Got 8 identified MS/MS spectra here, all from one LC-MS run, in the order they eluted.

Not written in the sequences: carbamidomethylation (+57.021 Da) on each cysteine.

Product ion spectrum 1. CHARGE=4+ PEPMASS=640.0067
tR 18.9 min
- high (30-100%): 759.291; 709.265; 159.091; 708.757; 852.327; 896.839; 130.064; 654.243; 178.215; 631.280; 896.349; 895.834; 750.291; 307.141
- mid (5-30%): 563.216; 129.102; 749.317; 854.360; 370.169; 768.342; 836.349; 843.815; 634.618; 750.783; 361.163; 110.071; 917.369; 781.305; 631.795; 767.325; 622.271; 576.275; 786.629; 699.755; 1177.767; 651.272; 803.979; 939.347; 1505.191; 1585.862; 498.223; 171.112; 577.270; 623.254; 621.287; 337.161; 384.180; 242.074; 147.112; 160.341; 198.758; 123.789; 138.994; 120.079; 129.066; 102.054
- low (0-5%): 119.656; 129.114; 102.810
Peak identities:
- y1+, 147.112
- y2+, 307.141
- y5+, 651.272
- y7+, 917.369
- y11++, 708.757
- y12++, 759.291
- y13++, 852.327
- y14++, 895.834
- y19+++, 786.629
- b3+, 337.161
- b6+, 654.243
- b7+, 767.325
- b8+, 854.360
- y1-H2O+, 129.102
- y11-H2O++, 699.755
- y12-NH3++, 750.783
- y13-NH3++, 843.815
- b7-H2O+, 749.317
- b7-NH3+, 750.291
- b8-H2O+, 836.349
- imm. E, 102.054
- imm. H, 110.071
- imm. W, 159.091
- y11++ iso1, 709.265
- y14++ iso1, 896.349
- y14++ iso2, 896.839
Top hit: AQHDDSLSWTSCDHHESQECK (0.99)
PTMs: only the fixed ones
Monoisotopic mass: 2556.0030 Da
Precursor mass error: -2.1 ppm
Matched intensity: 64%
Residues whose order the peaks leave open: A1-Q2, D4-S6, S11-H14, H15-E16, S17-E19

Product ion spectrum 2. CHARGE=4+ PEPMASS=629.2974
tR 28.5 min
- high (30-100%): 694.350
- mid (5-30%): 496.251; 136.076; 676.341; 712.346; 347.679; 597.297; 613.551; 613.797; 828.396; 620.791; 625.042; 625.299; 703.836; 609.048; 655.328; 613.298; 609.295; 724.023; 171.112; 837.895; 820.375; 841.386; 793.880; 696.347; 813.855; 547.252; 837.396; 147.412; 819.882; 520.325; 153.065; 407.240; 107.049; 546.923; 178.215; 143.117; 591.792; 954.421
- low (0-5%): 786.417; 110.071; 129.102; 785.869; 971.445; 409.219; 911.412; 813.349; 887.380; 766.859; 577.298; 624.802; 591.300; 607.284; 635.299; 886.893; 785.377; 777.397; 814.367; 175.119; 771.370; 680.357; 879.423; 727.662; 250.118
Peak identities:
- y1+, 175.119
- y3+, 409.219
- y4+, 496.251
- y5+, 597.297
- y6+, 694.350
- y6++, 347.679
- y7+, 841.386
- y14++, 837.895
- b2+, 171.112
- b4+, 407.240
- b5+, 520.325
- b6+, 680.357
- b8+, 954.421
- b10++, 591.300
- b11++, 655.328
- b12++, 712.346
- b13++, 793.880
- b14++, 837.396
- y6-H2O+, 676.341
- y7-CH4SO+, 777.397
- b12-NH3++, 703.836
- b14-H2O++, 828.396
- a2+, 143.117
- precursor-CH4SO++++, 613.298
- precursor-NH3++++, 625.042
- imm. H, 110.071
- imm. Y, 136.076
- precursor-CH4SO++++ iso1, 613.551
- precursor-CH4SO++++ iso2, 613.797
- precursor-NH3++++ iso1, 625.299
Top hit: GLVHLCCNKVQNYSM(ox)PTSSFR (0.99)
PTMs: oxidation on M15
Monoisotopic mass: 2513.1614 Da
Precursor mass error: -0.3 ppm
Matched intensity: 71%
Residues whose order the peaks leave open: G1-L2, V3-H4, K9-V10, S19-F20

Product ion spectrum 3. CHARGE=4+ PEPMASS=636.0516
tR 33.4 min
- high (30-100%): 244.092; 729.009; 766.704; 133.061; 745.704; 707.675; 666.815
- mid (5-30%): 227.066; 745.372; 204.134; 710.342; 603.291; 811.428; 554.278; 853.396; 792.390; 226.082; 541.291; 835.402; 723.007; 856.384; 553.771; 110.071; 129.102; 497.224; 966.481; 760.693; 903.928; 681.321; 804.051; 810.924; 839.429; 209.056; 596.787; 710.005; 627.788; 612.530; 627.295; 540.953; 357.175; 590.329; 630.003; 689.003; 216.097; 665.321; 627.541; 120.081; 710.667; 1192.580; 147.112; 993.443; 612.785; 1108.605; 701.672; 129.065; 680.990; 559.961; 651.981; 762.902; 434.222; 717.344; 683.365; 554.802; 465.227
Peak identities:
- y1+, 147.112
- y2+, 204.134
- y4+, 434.222
- y7+, 856.384
- y8+, 993.443
- y8++, 497.224
- y9++, 553.771
- y11++, 666.815
- y14++, 835.402
- y15++, 903.928
- y16+++, 651.981
- y17+++, 680.990
- y18+++, 710.005
- y19+++, 729.009
- y20+++, 766.704
- b2+, 244.092
- b3+, 357.175
- y1-H2O+, 129.102
- y7-CH4SO+, 792.390
- y8-CH4SO++, 465.227
- b2-H2O+, 226.082
- b2-NH3+, 227.066
- a2+, 216.097
- imm. H, 110.071
- imm. F, 120.081
- y9++ iso1, 554.278
- y17+++ iso1, 681.321
- y18+++ iso1, 710.342
- y18+++ iso2, 710.667
Top hit: DQLGSSFHSHLPELHM(ox)FQTEGK (0.99)
PTMs: oxidation on M16
Monoisotopic mass: 2540.1754 Da
Precursor mass error: +0.7 ppm
Matched intensity: 58%
Residues whose order the peaks leave open: D1-Q2, S9-L11, P12-E13, M16-Q18, T19-E20

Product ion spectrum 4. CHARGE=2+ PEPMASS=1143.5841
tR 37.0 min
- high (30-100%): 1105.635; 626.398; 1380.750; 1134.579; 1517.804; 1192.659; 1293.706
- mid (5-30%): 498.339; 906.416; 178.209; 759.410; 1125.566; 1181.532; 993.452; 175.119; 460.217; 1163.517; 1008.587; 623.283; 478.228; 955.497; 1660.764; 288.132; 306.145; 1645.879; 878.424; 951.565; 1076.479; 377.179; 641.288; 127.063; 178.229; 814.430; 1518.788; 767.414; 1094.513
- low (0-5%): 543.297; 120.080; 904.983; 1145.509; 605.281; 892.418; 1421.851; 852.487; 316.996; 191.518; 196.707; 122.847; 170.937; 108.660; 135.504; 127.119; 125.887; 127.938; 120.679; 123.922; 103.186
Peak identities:
- y1+, 175.119
- y4+, 498.339
- y5+, 626.398
- y8+, 951.565
- y9+, 1008.587
- y10+, 1105.635
- y11+, 1192.659
- y12+, 1293.706
- y13+, 1380.750
- y14+, 1517.804
- y14++, 759.410
- y15+, 1645.879
- y16++, 904.983
- y17++, 955.497
- b3+, 306.145
- b4+, 377.179
- b5+, 478.228
- b6+, 641.288
- b8+, 906.416
- b9+, 993.452
- b10+, 1094.513
- b11+, 1181.532
- b16+, 1660.764
- y15-H2O++, 814.430
- b3-H2O+, 288.132
- b5-H2O+, 460.217
- b6-H2O+, 623.283
- b10-H2O+, 1076.479
- b11-H2O+, 1163.517
- a8+, 878.424
- precursor-H2O++, 1134.579
- imm. F, 120.080
- y14+ iso1, 1518.788
Top hit: ASFATYQHSTSPGPLDQPLLR (0.99)
PTMs: none
Monoisotopic mass: 2285.1440 Da
Precursor mass error: +4.2 ppm
Matched intensity: 85%
Residues whose order the peaks leave open: A1-F3, P14-D16, P18-L20

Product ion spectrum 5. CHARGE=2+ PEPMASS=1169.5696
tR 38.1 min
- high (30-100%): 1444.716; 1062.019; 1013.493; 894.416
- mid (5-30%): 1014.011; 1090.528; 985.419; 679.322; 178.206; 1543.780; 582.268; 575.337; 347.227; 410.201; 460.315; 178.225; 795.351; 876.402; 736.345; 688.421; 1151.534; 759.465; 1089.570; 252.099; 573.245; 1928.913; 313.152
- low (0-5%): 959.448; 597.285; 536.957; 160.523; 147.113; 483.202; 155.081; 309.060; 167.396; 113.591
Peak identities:
- y1+, 147.113
- y3+, 347.227
- y4+, 460.315
- y5+, 575.337
- y6+, 688.421
- y7+, 759.465
- y10+, 1089.570
- y13+, 1444.716
- y14+, 1543.780
- y17+, 1928.913
- y18++, 1013.493
- y19++, 1062.019
- y20++, 1090.528
- b4+, 313.152
- b5+, 410.201
- b8+, 795.351
- b9+, 894.416
- b9-H2O+, 876.402
- internal GP, 155.081
- internal PPCQ, 483.202
- internal PPCQV, 582.268
- internal PPPCQV, 679.322
- y18++ iso1, 1014.011
Top hit: ASGPPPCQVPEESDQALDLSLK (0.99)
PTMs: only the fixed ones
Monoisotopic mass: 2337.1158 Da
Precursor mass error: +3.8 ppm
Matched intensity: 83%
Residues whose order the peaks leave open: A1-S2, P6-Q8, P10-E12, S13-Q15, S20-L21

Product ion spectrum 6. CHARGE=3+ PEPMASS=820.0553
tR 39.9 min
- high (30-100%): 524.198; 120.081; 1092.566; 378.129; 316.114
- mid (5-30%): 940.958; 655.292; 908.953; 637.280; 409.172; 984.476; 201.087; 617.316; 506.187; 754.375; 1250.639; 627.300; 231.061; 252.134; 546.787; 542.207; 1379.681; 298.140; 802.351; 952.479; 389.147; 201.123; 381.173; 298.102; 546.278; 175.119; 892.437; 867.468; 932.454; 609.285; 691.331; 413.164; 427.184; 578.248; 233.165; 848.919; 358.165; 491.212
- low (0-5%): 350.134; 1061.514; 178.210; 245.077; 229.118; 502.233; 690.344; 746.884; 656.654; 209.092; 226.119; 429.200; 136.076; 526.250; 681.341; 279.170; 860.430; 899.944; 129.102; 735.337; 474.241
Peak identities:
- y1+, 175.119
- y4+, 546.278
- y5+, 617.316
- y6+, 754.375
- y7+, 867.468
- y9+, 1092.566
- y9++, 546.787
- y11+, 1250.639
- y12+, 1379.681
- y12++, 690.344
- y13++, 746.884
- y15++, 848.919
- y16++, 892.437
- y17++, 940.958
- y18++, 984.476
- b2+, 231.061
- b3+, 378.129
- b4+, 491.212
- b5+, 578.248
- y12-H2O++, 681.341
- y16-CH4SO++, 860.430
- y17-CH4SO++, 908.953
- y17-NH3++, 932.454
- y18-CH4SO++, 952.479
- a3+, 350.134
- internal LS, 201.123
- internal PQ, 226.119
- internal PSGM(ox), 389.147
- internal PSGM(ox)I, 502.233
- imm. F, 120.081
Top hit: DDFLSPSGM(ox)IEGTPQLHANAWR (0.99)
PTMs: oxidation on M9
Monoisotopic mass: 2457.1383 Da
Precursor mass error: +2.3 ppm
Matched intensity: 49%
Residues whose order the peaks leave open: G8-M9, G12-T13, P14-Q15, N19-W21

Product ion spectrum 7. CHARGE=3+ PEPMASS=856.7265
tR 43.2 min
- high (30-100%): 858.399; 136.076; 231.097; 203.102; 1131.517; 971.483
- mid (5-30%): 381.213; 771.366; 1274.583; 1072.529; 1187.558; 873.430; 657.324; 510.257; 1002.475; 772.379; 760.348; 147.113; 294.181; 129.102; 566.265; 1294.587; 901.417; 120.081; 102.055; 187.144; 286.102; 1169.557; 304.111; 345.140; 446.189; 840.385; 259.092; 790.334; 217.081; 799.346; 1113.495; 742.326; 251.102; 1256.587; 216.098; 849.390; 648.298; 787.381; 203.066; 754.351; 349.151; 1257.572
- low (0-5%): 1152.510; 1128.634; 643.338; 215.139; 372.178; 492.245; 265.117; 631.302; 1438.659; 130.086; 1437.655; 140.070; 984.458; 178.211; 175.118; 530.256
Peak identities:
- y1+, 147.113
- y2+, 294.181
- y3+, 381.213
- y4+, 510.257
- y5+, 657.324
- y6+, 771.366
- y7+, 858.399
- y8+, 971.483
- y9+, 1072.529
- y10+, 1187.558
- y11+, 1274.583
- y12+, 1437.655
- b2+, 231.097
- b3+, 345.140
- b4+, 446.189
- b6+, 631.302
- b7+, 760.348
- b8+, 873.430
- b9+, 1002.475
- b10+, 1131.517
- b10++, 566.265
- b11+, 1294.587
- b14++, 799.346
- y1-H2O+, 129.102
- y1-NH3+, 130.086
- y4-H2O+, 492.245
- y7-H2O+, 840.385
- y11-H2O+, 1256.587
- y11-NH3+, 1257.572
- b9-H2O+, 984.458
- b14-H2O++, 790.334
- a2+, 203.102
- internal TL-CO, 187.144
- internal SD, 203.066
- internal TL, 215.139
- internal NT, 216.098
- internal DT, 217.081
- internal YS, 251.102
- internal EE, 259.092
- internal SDT-H2O, 286.102
- internal SDT, 304.111
- internal SNF, 349.151
- internal EIE, 372.178
- imm. E, 102.055
- imm. F, 120.081
- imm. Y, 136.076
- y6+ iso1, 772.379
- y12+ iso1, 1438.659
Top hit: TENTGKEIEEYSDTLSNFESFK (0.99)
PTMs: none
Monoisotopic mass: 2567.1551 Da
Precursor mass error: +1.0 ppm
Matched intensity: 89%
Residues whose order the peaks leave open: T1-E2, G5-K6

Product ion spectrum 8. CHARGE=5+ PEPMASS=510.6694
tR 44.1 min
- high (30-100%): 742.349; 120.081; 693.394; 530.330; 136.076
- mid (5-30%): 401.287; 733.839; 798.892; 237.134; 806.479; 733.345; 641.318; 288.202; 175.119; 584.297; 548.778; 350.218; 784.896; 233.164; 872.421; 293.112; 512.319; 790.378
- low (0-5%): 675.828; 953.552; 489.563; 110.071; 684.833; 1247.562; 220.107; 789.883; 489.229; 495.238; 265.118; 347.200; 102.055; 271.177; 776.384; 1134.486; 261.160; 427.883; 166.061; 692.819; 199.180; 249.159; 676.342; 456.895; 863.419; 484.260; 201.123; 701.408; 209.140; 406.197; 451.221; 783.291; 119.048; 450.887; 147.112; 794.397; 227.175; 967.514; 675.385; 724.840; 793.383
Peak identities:
- y1+, 175.119
- y2+, 288.202
- y3+, 401.287
- y4+, 530.330
- y5+, 693.394
- y5++, 347.200
- y6+, 806.479
- y7+, 953.552
- b2+, 237.134
- b3+, 350.218
- b6+, 701.408
- b8+, 967.514
- b8++, 484.260
- b9++, 548.778
- b10++, 584.297
- b11++, 641.318
- b11+++, 427.883
- b12++, 684.833
- b12+++, 456.895
- b13++, 742.349
- b13+++, 495.238
- b14++, 798.892
- b15++, 872.421
- y2-NH3+, 271.177
- y4-H2O+, 512.319
- y5-H2O+, 675.385
- b12-H2O++, 675.828
- b13-H2O++, 733.345
- b13-NH3++, 733.839
- b14-H2O++, 789.883
- b14-NH3++, 790.378
- b15-H2O++, 863.419
- a2+, 209.140
- internal IL-CO, 199.180
- internal IL, 227.175
- internal IF-CO, 233.164
- internal IF, 261.160
- internal YE-CO, 265.118
- internal YE, 293.112
- internal LYE, 406.197
- imm. E, 102.055
- imm. H, 110.071
- imm. F, 120.081
- imm. Y, 136.076
Top hit: VHITLHHEEANSDIFLYEILR (0.99)
PTMs: none
Monoisotopic mass: 2548.3074 Da
Precursor mass error: +1.3 ppm
Matched intensity: 91%
Residues whose order the peaks leave open: V1-H2, T4-H6, H7-E8

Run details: Spectra from Orbitrap Fusion ETD, fragmentation method HCD. The peptides are synthetic standards.